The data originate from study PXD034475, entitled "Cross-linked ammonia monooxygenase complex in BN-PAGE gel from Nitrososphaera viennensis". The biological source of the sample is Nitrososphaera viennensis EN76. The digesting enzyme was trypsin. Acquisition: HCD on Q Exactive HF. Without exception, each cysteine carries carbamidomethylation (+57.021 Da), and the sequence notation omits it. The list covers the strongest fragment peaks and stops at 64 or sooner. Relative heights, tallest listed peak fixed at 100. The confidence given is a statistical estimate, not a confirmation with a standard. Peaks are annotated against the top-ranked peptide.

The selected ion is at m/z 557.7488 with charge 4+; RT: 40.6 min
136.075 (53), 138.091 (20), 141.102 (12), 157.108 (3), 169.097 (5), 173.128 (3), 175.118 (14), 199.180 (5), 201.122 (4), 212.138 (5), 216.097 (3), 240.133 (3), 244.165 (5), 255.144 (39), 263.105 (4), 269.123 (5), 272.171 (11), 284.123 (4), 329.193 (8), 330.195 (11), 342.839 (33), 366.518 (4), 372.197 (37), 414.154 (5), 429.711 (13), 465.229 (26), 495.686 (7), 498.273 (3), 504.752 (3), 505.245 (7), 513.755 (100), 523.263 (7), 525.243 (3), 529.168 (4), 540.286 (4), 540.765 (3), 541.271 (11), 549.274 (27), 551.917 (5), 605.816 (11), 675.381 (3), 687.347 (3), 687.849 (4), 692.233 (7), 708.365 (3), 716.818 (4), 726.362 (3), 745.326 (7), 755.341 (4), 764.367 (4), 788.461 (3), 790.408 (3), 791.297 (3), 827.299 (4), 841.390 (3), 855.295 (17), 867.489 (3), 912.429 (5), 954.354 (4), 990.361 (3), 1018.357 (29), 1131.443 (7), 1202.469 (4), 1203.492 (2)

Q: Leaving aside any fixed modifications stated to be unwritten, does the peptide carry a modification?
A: Yes. Present: oxidation on M1.

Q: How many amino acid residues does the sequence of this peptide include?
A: 19 residues in total.

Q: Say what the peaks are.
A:
175.118	y1 +R
272.171	y2 +P
372.197	y7++
429.711	y8++ +D
465.229	y9++ +A
513.755	y10++ +P
342.839	y10+++
549.274	y11++ +A
366.518	y11+++
605.816	y12++ +L
687.347	y13++ +Y
529.168	b4
692.233	b5 +Y
855.295	b6 +Y
1018.357	b7 +Y
1131.443	b8 +L
1202.469	b9 +A
157.108	y1-H2O
255.144	y2-NH3
498.273	y4-NH3
726.362	y7-NH3
841.390	y8-NH3
912.429	y9-NH3
504.752	y10-H2O++
505.245	y10-NH3++
540.765	y11-NH3++
791.297	b6-CH4SO
954.354	b7-CH4SO
827.299	a6
990.361	a7
141.102	int. AP-CO
169.097	int. AP
240.133	int. APA
284.123	int. PAD
136.075	imm Y
687.849	y13++ iso1

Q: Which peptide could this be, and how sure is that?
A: M(ox)EDHYYYLAPADGGNSRPR
Estimated confidence: 99%

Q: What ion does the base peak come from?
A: Ion: y10++. m/z: 513.755. Corresponds to the last 10 residues (PADGGNSRPR), charge 2+.